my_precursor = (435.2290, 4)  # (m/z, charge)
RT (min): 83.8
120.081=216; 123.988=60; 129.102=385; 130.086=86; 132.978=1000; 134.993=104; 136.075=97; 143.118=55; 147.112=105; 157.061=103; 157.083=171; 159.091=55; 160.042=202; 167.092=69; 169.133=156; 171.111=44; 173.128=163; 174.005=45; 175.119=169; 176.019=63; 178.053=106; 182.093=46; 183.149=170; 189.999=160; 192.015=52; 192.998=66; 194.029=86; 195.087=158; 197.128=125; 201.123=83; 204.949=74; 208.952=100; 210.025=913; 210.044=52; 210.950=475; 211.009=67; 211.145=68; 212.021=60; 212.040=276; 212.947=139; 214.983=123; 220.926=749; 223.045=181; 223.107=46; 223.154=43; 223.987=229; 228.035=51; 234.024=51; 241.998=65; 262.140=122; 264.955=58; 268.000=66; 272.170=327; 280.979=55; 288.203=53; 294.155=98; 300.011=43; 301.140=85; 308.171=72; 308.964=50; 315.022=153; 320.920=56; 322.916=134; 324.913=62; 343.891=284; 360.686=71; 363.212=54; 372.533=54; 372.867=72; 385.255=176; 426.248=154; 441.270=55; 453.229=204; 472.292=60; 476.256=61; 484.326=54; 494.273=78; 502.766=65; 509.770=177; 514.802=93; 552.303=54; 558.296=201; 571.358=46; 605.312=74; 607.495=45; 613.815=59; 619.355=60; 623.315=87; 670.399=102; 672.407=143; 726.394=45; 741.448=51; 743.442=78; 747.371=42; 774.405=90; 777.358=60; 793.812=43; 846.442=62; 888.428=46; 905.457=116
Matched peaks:
m/z 147.112: y1
m/z 262.140: y2
m/z 774.405: y6
m/z 905.457: y7
m/z 453.229: y7 2+
m/z 509.770: y8 2+
m/z 558.296: y9 2+
m/z 372.533: y9 3+
m/z 294.155: b3
m/z 494.273: b5
m/z 623.315: b6
m/z 360.686: b7 2+
m/z 130.086: y1-NH3
m/z 888.428: y7-NH3
m/z 613.815: y10-H2O 2+
m/z 476.256: b5-H2O
m/z 605.312: b6-H2O
m/z 129.102: a2
m/z 372.867: y9 3+ 13C
Peptide: VGHLSEPLMNRLEDK
Reliability: 0.99
Cleavages seen: 8 of 14 | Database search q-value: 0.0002 | From protein: FAST kinase domain-containing protein 4 (TBRG4, Q969Z0) | Location: 231-245 | Residues whose order the peaks leave open: V1-H3, L4-S5, N10-E13

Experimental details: Species listed for the study: Homo sapiens and Mus musculus. Protease: trypsin. What were the spectra measured on? Q Exactive.